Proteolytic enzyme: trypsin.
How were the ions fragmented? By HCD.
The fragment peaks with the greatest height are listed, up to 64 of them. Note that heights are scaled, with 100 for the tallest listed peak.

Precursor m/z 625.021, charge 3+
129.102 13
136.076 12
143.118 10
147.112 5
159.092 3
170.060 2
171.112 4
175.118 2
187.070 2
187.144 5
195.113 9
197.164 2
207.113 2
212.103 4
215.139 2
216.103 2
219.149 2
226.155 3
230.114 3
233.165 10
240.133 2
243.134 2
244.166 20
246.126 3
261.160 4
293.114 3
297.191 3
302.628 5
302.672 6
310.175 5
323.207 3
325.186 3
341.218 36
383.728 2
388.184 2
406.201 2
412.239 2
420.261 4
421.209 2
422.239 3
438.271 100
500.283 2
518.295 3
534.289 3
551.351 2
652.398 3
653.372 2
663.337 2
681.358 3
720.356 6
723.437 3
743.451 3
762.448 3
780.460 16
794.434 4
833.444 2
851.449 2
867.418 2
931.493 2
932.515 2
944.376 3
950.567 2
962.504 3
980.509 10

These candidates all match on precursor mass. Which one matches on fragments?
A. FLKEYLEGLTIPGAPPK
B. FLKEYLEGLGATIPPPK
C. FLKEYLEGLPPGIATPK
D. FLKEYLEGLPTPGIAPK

Choice B, FLKEYLEGLGATIPPPK. For the b and y ions, the match counts are 11 for A, 15 for B, 9 for C and 9 for D.

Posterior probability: 0.99
Fragment matches:
438.271	y4
341.218	y3
244.166	y2
780.460	y8
129.102	y1-H2O
136.076	immonium Y
980.509	b8
233.165	a2
195.113	internal-PP
187.144	internal-TI-CO
147.112	y1
171.112	y3 2+
794.434	b6
420.261	y4-H2O
261.160	b2
212.103	internal-GAT-H2O
230.114	internal-GAT
652.398	y6
226.155	y2-H2O
518.295	b4
293.114	internal-EY
681.358	b5
962.504	b8-H2O
723.437	y7
534.289	internal-LKEY
762.448	y8-H2O
323.207	y3-H2O
215.139	internal-TI
500.283	b4-H2O
551.351	y5
950.567	y10
421.209	internal-KEY
243.134	internal-LE
187.070	internal-EG